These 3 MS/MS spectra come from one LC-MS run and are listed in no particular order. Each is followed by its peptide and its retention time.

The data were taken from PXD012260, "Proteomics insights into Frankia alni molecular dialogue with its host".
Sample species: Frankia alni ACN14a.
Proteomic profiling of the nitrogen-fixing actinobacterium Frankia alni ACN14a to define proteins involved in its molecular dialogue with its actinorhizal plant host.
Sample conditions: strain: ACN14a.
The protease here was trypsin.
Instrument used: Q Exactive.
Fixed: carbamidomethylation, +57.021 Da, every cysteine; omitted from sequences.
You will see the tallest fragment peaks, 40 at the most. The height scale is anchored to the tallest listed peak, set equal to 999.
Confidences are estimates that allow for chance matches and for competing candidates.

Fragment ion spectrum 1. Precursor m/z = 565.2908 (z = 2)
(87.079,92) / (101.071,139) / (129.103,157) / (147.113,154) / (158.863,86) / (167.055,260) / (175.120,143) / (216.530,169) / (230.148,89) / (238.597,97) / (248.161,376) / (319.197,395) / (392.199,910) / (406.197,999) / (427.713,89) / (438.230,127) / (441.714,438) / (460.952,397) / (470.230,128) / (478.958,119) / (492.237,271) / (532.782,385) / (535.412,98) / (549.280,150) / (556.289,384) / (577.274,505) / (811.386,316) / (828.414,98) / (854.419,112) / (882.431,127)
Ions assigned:
mz,ion
147.113,y1
248.161,y2
319.197,y3
577.274,b4
811.386,b6
406.197,b6^2+
882.431,b7
441.714,b7^2+
492.237,b8^2+
129.103,y1-H2O
230.148,y2-H2O
549.280,a4
556.289,precursor-H2O^2+
101.071,immonium Q
Peptide call: REQYPHATK - 98%
Recorded at 4.6 min

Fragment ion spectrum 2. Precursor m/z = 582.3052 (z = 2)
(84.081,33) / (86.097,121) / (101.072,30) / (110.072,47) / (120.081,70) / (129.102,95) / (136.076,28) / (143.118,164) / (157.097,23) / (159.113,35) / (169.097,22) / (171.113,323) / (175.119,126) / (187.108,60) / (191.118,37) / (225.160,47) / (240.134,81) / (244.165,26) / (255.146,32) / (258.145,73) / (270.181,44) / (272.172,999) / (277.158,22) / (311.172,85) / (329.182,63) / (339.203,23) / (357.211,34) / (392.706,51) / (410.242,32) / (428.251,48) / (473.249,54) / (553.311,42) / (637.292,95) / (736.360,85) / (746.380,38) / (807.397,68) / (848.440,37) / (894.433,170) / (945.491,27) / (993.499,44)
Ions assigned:
mz,ion
175.119,y1
272.172,y2
637.292,y5
736.360,y6
807.397,y7
894.433,y8
993.499,y9
171.113,b2
270.181,b3
357.211,b4
428.251,b5
255.146,y2-NH3
339.203,b4-H2O
410.242,b5-H2O
143.118,a2
159.113,VS-CO internal
169.097,VS-H2O internal
187.108,VS internal
240.134,AVS-H2O internal
258.145,AVS internal
329.182,AVSA internal
136.076,immonium Y
Peptide call: VAVSAVSYDPR - 99%
Recorded at 32.0 min

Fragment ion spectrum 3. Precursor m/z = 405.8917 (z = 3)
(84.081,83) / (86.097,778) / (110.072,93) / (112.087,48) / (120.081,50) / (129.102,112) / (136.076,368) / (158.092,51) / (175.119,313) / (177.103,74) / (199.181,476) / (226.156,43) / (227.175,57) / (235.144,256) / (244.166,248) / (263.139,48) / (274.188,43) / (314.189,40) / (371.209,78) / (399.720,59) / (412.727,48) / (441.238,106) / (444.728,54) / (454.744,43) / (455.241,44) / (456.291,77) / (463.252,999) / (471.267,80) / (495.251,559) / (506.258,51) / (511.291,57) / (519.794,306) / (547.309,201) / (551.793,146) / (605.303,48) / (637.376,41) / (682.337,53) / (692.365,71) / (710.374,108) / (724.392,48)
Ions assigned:
mz,ion
175.119,y1
471.267,y4
314.189,y5^2+
371.209,y6^2+
444.728,y7^2+
495.251,y8^2+
551.793,y9^2+
227.175,b2
158.092,y1-NH3
724.392,y6-NH3
463.252,y8-CH4SO^2+
519.794,y9-CH4SO^2+
412.727,b7-H2O^2+
199.181,a2
86.097,immonium L/I
112.087,immonium R-NH3
Peptide call: LITM[+15.9949]NRPQAR - 99%
Recorded at 12.7 min